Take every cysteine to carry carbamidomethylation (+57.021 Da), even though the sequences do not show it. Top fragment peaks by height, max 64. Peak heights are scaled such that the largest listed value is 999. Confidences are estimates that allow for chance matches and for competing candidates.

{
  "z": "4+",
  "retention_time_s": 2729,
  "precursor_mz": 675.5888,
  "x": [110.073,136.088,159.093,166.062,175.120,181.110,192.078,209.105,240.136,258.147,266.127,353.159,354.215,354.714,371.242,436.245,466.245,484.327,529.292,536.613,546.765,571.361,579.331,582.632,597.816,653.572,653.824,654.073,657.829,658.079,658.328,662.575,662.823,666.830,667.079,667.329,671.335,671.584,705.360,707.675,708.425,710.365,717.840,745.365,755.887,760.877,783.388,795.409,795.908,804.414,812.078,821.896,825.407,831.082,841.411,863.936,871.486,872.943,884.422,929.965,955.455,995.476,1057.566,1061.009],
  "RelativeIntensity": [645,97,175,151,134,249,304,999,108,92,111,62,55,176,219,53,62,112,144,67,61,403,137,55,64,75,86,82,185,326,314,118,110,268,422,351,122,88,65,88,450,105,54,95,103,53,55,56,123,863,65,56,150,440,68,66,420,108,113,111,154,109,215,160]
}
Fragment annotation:
110.073: imm H
159.093: imm W
175.120: y1
181.110: a2
209.105: b2
240.136: int GSL-H2O
258.147: int GSL
266.127: b3
353.159: b4
354.215: y3-NH3
354.714: y6++
371.242: y3
436.245: y7++
466.245: b5
484.327: y4
529.292: y8++
536.613: y13+++
546.765: b10++
571.361: y5
579.331: b6
597.816: y9++
657.829: y22++++
658.079: y22++++ iso1
658.328: y22++++ iso2
671.335: precursor-NH3++++
671.584: precursor-NH3++++ iso1
705.360: y11++
707.675: y17+++
708.425: y6
710.365: b7
745.365: y18+++
755.887: y12++
795.409: y13-H2O++
795.908: y13-NH3++
804.414: y13++
812.078: y20+++
821.896: b15++
831.082: y21+++
841.411: b8
863.936: y14-H2O++
871.486: y7
872.943: y14++
929.965: y15++
955.455: b9
995.476: y16++
1057.566: y8
1061.009: y17++
Match: AHGSLLMMNHPTNTHWYHSLPVR
Match probability: 0.99
Modified residues: none
Calculated mass: 2698.3009 Da
Backbone bonds with an ion: 20 of 22
Protein: DNA oxidative demethylase ALKBH2 (ALKBH2, Q6NS38)
Neutral mass: 2698.326 Da

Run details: The sample analysed here came from Homo sapiens. Acquired with HCD fragmentation.